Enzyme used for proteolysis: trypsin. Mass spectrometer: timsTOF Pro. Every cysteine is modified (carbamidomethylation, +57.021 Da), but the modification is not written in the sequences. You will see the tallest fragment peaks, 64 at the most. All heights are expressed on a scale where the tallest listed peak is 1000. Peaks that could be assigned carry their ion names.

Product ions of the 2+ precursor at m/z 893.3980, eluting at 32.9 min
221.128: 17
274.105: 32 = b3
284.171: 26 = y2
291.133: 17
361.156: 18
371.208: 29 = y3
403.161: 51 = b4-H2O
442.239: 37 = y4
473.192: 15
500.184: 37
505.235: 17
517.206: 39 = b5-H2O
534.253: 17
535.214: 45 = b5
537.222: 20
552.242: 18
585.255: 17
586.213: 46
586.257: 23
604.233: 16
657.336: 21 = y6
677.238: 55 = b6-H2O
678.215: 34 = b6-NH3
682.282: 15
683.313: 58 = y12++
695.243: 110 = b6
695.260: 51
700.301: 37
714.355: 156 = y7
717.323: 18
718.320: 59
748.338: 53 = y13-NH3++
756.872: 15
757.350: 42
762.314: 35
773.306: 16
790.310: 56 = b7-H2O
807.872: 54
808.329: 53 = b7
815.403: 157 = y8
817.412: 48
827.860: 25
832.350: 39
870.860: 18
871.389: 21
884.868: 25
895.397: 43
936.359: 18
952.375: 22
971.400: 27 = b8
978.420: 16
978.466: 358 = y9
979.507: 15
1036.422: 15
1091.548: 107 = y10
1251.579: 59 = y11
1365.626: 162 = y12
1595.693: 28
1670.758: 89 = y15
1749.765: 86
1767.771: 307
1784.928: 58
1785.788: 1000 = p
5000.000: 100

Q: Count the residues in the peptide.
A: 16 residues long.

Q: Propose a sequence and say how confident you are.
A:
1. DGTFNCIYTGNTASHK 0.99

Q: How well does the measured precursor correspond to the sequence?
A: By calculation the m/z is 893.3967, which means an error of +1.5 ppm.

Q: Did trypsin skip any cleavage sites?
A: Zero missed sites.